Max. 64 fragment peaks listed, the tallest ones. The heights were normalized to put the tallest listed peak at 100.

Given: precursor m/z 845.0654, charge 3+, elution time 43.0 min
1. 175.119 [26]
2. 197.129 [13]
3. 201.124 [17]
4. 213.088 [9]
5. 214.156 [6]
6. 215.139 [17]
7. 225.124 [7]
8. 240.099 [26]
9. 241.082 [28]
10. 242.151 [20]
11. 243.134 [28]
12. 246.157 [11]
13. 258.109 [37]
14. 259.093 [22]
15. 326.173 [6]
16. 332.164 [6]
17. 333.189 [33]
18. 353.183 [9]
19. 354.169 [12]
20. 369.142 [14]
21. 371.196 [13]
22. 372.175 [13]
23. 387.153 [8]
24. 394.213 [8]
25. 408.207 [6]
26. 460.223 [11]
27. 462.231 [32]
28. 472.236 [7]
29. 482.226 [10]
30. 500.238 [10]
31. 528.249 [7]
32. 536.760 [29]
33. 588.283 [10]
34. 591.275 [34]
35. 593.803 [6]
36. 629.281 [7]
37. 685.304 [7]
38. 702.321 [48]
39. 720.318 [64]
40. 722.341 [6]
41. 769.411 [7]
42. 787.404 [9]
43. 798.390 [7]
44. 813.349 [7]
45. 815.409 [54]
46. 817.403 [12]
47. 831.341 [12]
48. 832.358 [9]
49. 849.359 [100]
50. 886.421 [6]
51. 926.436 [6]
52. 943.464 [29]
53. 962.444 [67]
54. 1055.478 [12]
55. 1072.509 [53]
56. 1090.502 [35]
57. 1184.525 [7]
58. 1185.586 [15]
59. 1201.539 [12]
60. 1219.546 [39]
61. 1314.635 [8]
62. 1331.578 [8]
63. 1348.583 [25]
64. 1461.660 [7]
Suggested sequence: K[Lactyl]MQQNIQELEEQLEEEESAR
Certainty: more likely than not, 70%
What each peak is: [(175.119, "y1"), (214.156, "internal IQ-CO"), (215.139, "internal EL-CO"), (225.124, "internal EL-H2O"), (240.099, "internal QE-H2O"), (241.082, "internal EE-H2O"), (242.151, "internal IQ"), (243.134, "internal EL"), (246.157, "y2"), (258.109, "internal QE"), (259.093, "internal EE"), (332.164, "b2"), (333.189, "y3"), (353.183, "internal IQE-H2O"), (354.169, "internal ELE-H2O"), (369.142, "internal EEQ-H2O"), (371.196, "internal IQE"), (372.175, "internal ELE"), (387.153, "internal EEQ"), (408.207, "b6(2+)"), (460.223, "b3"), (462.231, "y4"), (472.236, "b7(2+)"), (500.238, "internal QELE"), (528.249, "b8-NH3(2+)"), (536.760, "b8(2+)"), (588.283, "b4"), (591.275, "y5"), (685.304, "b5-NH3"), (702.321, "b5"), (720.318, "y6"), (722.341, "b11(2+)"), (798.390, "b6-NH3"), (815.409, "b6"), (831.341, "y7-H2O"), (849.359, "y7"), (926.436, "b7-NH3"), (943.464, "b7"), (962.444, "y8"), (1055.478, "b8-NH3"), (1072.509, "b8"), (1090.502, "y9"), (1185.586, "b9"), (1201.539, "y10-H2O"), (1219.546, "y10"), (1314.635, "b10"), (1348.583, "y11"), (1461.660, "y12")]

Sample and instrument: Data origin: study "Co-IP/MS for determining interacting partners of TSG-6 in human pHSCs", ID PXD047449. The specimen is from Homo sapiens. Sample details: material: primary hepatic stellate cells; treatment: recombinant His-tagged TSG-6; time: 2 h; extract: anti-His tag co-immunoprecipitation. Digestion: trypsin. Acquisition: HCD on Orbitrap Fusion.